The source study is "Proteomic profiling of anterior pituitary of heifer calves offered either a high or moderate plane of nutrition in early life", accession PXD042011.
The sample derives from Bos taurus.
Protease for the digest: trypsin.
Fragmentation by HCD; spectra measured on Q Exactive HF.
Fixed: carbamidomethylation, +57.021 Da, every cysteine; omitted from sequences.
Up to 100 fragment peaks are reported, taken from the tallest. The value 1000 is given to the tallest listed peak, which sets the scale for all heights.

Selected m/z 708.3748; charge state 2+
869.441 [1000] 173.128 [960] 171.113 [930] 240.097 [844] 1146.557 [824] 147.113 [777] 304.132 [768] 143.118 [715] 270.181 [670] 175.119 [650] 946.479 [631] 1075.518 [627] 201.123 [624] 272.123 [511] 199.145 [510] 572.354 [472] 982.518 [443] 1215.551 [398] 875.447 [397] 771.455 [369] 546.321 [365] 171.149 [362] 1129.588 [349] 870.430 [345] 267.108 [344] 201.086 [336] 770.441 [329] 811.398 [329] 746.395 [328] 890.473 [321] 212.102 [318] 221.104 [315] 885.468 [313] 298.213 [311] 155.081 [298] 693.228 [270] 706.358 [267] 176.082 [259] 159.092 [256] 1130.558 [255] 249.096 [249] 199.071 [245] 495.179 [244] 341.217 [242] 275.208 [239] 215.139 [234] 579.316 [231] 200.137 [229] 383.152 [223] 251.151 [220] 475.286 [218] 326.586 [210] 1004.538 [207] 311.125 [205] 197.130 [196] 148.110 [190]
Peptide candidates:
* GLVAEAEAEAAEKK (99%)
PTMs: none; Formula: C60H102N16O23; Explained intensity: 34%; Bond coverage: 10 of 13; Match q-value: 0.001; Organism: Bos taurus; Measured neutral mass: 1414.735 Da
Peaks accounted for: 147.113 y1 +K, 275.208 y2 +K, 475.286 y4 +AE, 546.321 y5 +A, 746.395 y7 +AE, 875.447 y8 +E, 946.479 y9 +A, 1075.518 y10 +E, 1146.557 y11 +A, 171.113 b2 +GL, 270.181 b3 +V, 341.217 b4 +A, 870.430 b9, 143.118 a2, 272.123 int. AEA